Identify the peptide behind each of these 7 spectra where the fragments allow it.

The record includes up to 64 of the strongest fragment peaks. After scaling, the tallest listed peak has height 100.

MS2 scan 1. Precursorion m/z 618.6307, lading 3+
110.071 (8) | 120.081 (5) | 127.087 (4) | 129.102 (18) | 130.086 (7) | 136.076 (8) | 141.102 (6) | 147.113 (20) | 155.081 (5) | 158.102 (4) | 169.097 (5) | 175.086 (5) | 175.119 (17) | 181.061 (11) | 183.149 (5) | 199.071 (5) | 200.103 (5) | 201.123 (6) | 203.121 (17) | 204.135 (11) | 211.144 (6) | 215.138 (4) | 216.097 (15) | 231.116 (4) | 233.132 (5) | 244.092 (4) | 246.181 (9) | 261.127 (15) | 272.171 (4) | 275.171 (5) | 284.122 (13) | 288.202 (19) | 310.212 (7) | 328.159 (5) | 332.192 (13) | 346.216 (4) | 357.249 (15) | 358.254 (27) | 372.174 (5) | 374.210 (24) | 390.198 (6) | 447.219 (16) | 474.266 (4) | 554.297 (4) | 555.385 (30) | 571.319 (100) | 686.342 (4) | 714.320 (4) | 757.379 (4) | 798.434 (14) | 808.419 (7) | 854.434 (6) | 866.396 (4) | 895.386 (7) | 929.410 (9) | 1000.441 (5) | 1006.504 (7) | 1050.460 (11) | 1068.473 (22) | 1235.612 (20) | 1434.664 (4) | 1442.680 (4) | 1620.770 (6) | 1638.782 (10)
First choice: SQW(+15.99)ERPEAPADPGEIR, weak; or SQWERP(+15.99)EAPADPGEIR, very weak
Ions assigned (first sequence): 175.119 y(1), 199.071 b(2)-17, 216.097 b(2), 284.122 internal PAD, 288.202 y(2), 474.266 y(4), 554.297 y(5)-17, 571.319 y(5), 686.342 y(6), 757.379 y(7), 854.434 y(8), 929.410 b(7), 1000.441 b(8), 1620.770 y(14)-18, 1638.782 y(14)

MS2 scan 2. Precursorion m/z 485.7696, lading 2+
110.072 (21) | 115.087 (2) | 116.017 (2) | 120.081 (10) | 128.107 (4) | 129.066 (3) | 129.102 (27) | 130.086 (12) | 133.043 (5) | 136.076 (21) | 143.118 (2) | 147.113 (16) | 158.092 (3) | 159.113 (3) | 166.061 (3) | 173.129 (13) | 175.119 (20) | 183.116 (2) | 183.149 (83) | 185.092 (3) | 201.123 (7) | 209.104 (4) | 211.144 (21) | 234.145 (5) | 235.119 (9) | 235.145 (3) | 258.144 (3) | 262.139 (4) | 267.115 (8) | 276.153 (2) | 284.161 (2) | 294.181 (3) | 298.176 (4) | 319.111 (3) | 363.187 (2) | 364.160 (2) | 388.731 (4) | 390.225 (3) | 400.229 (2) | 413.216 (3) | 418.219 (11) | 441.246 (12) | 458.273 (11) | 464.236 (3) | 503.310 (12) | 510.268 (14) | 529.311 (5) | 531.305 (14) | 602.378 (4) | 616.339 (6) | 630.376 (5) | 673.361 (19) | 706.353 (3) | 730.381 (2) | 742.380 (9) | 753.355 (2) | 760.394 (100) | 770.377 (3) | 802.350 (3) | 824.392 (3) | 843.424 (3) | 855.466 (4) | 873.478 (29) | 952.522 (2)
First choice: PLSGSAPSVR, very strong
Precursor error: +0.3 ppm | Intensity explained: 56% | Cleavages seen: 7 of 9 | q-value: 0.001 | Stretches of unproven order: P7-V9
Ions assigned: 158.092 y(1)-17, 173.129 internal LS-28, 175.119 y(1), 183.149 a(2), 185.092 internal PS, 201.123 internal LS, 211.144 b(2), 258.144 internal LSG, 284.161 internal PSV, 298.176 b(3), 441.246 y(4)-17, 458.273 y(4), 529.311 y(5), 616.339 y(6), 673.361 y(7), 742.380 y(8)-18, 760.394 y(8), 855.466 y(9)-18, 873.478 y(9)

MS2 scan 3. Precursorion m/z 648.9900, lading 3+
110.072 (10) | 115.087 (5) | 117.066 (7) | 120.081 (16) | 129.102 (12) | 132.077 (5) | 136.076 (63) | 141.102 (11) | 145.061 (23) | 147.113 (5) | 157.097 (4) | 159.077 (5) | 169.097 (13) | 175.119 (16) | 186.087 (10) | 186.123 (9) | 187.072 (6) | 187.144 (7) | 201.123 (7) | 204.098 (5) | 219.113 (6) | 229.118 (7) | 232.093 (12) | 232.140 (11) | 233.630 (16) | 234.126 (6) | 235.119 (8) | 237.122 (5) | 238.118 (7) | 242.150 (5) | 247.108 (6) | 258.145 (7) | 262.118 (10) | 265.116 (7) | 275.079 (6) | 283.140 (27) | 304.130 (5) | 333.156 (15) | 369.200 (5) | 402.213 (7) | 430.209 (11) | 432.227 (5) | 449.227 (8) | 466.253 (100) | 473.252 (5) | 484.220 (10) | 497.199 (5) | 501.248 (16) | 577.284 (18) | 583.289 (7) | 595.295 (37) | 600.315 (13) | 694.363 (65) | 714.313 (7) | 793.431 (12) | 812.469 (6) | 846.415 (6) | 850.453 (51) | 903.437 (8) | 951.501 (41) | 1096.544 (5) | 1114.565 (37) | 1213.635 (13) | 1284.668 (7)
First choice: SGSPANFAVYTGVVEPHGR, very strong
Precursor error: -0.4 ppm | Intensity explained: 87% | Cleavages seen: 14 of 18 | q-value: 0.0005 | Stretches of unproven order: S1-G2, P4-F7
Ions assigned: 110.072 imm(H), 117.066 a(2), 120.081 imm(F), 129.102 internal GV-28, 136.076 imm(Y), 141.102 internal PA-28, 145.061 b(2), 157.097 internal GV, 159.077 internal TG, 169.097 internal PA, 175.119 y(1), 186.087 internal AN, 201.123 internal VE-28, 204.098 a(3), 219.113 internal FA, 229.118 internal VE, 232.093 b(3), 232.140 y(2), 233.630 y(4)^2, 234.126 internal NF-28, 235.119 internal PH, 237.122 internal YT-28, 247.108 internal YT-18, 258.145 internal TGV, 262.118 internal NF, 265.116 internal YT, 283.140 internal PAN, 333.156 internal ANF, 369.200 y(3), 430.209 internal PANF, 432.227 internal NFAV, 449.227 y(4)-17, 466.253 y(4), 497.199 b(6)-17, 501.248 internal PANFA, 577.284 y(5)-18, 595.295 y(5), 600.315 internal PANFAV, 694.363 y(6), 793.431 y(7), 850.453 y(8), 951.501 y(9), 1096.544 y(10)-18, 1114.565 y(10), 1213.635 y(11), 1284.668 y(12)

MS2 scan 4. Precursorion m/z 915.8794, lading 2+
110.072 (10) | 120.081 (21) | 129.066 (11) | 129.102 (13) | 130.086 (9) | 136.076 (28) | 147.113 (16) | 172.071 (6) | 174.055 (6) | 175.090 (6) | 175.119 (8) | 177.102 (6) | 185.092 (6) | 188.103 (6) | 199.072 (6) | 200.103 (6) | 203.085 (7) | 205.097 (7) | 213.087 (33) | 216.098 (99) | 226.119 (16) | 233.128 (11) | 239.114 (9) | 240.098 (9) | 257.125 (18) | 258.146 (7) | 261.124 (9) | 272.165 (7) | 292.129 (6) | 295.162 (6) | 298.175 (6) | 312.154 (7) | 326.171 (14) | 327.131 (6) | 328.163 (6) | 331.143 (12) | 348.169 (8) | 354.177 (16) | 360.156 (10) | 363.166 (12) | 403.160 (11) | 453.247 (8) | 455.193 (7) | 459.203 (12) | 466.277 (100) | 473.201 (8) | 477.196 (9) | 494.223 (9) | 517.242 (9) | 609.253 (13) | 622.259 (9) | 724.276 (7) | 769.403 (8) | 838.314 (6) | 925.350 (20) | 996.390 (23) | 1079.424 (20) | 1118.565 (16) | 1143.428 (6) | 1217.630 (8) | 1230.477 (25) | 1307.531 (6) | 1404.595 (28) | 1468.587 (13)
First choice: TNFPDIM(+15.99)ASNDDW(+31.99)EK, strong
Precursor error: +1.5 ppm | Intensity explained: 42% | Cleavages seen: 10 of 14 | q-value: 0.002 | Stretches of unproven order: T1-N2, P4-I6, W13-E14
Ions assigned: 120.081 imm(F), 129.102 y(1)-18, 130.086 y(1)-17, 147.113 y(1), 188.103 a(2), 199.072 b(2)-17, 216.098 b(2), 258.146 y(2)-18, 326.171 internal PDI, 360.156 internal FPD, 363.166 b(3), 477.196 y(3)-17, 494.223 y(3), 609.253 y(4), 724.276 y(5), 838.314 y(6), 925.350 y(7), 996.390 y(8), 1079.424 y(9)-64, 1143.428 y(9), 1307.531 y(11)-64, 1404.595 y(12)-64, 1468.587 y(12)

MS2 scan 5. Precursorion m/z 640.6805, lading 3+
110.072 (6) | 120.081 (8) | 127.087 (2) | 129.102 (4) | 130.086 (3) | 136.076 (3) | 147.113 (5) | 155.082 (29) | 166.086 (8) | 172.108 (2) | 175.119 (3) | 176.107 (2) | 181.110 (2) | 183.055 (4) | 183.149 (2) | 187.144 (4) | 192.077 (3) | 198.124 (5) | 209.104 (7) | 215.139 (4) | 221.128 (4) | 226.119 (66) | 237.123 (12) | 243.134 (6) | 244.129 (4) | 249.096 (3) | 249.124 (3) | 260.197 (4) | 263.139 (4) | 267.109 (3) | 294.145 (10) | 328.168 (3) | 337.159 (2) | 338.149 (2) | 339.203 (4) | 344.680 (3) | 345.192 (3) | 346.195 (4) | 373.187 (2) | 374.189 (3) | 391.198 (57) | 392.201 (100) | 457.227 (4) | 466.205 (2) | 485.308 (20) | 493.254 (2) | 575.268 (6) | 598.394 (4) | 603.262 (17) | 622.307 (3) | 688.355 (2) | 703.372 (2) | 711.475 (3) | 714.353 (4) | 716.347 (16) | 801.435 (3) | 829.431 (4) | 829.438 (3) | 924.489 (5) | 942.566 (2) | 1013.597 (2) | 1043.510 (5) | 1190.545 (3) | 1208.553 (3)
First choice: AHQEHIIMTM(+15.99)ILPQIK as its M+1 isotope, moderate; or AHQEHIIM(+15.99)TMILPQIK as its M+1 isotope, very weak
Ions assigned (first sequence): 110.072 imm(H), 129.102 y(1)-18, 130.086 y(1)-17, 147.113 y(1), 181.110 a(2), 209.104 b(2), 260.197 y(2), 337.159 b(3), 339.203 internal LPQ, 466.205 b(4), 485.308 y(4), 575.268 a(5), 598.394 y(5), 603.262 b(5), 688.355 a(6), 711.475 y(6), 716.347 b(6), 801.435 a(7), 829.431 b(7), 924.489 y(15)^2, 1043.510 b(9)-18, 1190.545 b(10)-18, 1208.553 b(10)

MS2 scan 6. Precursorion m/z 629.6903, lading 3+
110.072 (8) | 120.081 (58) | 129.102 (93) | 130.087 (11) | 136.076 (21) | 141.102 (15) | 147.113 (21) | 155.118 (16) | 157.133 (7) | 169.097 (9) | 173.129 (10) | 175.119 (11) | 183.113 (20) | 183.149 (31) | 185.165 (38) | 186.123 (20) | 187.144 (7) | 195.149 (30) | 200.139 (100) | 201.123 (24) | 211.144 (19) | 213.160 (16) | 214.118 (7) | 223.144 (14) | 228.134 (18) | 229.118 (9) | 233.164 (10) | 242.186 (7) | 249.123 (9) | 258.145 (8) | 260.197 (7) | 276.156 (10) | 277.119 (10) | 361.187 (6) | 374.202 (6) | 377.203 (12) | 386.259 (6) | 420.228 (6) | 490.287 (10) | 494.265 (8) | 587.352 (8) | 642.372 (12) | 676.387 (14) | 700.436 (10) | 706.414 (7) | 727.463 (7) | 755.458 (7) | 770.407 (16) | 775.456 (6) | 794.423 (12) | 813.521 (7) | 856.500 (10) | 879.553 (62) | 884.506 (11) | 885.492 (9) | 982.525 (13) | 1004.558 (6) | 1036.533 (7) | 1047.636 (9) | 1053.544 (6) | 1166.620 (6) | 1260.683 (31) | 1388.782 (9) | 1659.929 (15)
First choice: NITGLKPW(+31.99)GLVSVLTEK, strong
Precursor error: -1.2 ppm | Intensity explained: 34% | Cleavages seen: 9 of 16 | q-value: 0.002 | Stretches of unproven order: N1-I2, T3-L5, P7-L10, S12-V13
Ions assigned: 129.102 y(1)-18, 130.087 y(1)-17, 147.113 y(1), 200.139 a(2), 228.134 b(2), 258.145 y(2)-18, 276.156 y(2), 377.203 y(3), 490.287 y(4), 676.387 y(6), 775.456 y(7), 1260.683 y(11), 1388.782 y(12), 1659.929 y(15)

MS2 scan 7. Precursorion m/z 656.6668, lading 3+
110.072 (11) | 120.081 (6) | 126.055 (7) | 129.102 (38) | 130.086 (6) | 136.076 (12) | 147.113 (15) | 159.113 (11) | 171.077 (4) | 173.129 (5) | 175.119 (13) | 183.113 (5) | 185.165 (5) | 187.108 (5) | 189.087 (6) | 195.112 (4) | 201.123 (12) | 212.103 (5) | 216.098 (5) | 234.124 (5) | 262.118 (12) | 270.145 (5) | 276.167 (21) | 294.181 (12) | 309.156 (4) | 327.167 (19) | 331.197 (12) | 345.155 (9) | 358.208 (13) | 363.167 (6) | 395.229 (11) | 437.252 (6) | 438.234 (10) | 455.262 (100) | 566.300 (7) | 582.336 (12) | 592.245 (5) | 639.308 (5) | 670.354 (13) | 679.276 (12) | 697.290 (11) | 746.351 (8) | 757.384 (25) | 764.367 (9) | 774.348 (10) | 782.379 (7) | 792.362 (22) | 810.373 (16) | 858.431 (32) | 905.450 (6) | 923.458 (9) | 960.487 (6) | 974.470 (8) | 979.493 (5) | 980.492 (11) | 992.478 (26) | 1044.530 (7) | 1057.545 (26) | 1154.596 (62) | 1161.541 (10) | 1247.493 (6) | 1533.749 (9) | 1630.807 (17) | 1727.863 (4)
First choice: ENQTHSIISVTSSQPPNK as its M+1 isotope, very strong
Intensity explained: 58% | Cleavages seen: 9 of 17 | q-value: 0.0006 | Stretches of unproven order: E1-S6, S9-V10, S13-Q14, P16-N17
Ions assigned: 110.072 imm(H), 129.102 y(1)-18, 130.086 y(1)-17, 147.113 y(1), 159.113 internal SV-28, 171.077 internal TS-18, 173.129 internal SI-28, 183.113 internal SI-18, 187.108 internal SV, 189.087 internal TS, 195.112 internal PP, 201.123 internal SI, 212.103 internal PN, 216.098 a(2), 309.156 internal PPN, 327.167 y(6)-17^2, 358.208 y(3), 437.252 y(4)-18, 438.234 y(4)-17, 455.262 y(4), 592.245 b(5)-18, 670.354 y(6), 679.276 b(6)-18, 697.290 b(6), 757.384 y(7), 782.379 a(7), 792.362 b(7)-18, 810.373 b(7), 858.431 y(8), 905.450 b(8)-18, 923.458 b(8), 992.478 b(9)-18, 1044.530 y(10)

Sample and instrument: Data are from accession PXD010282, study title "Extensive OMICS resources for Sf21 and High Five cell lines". Species listed for the study: Spodoptera frugiperda and Trichoplusia ni. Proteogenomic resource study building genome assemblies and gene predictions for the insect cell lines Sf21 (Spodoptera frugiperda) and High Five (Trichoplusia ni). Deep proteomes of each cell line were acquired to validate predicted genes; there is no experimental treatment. The proteins had been digested by trypsin. Where isotope peaks gave a fragment's charge, it was converted to its singly charged m/z.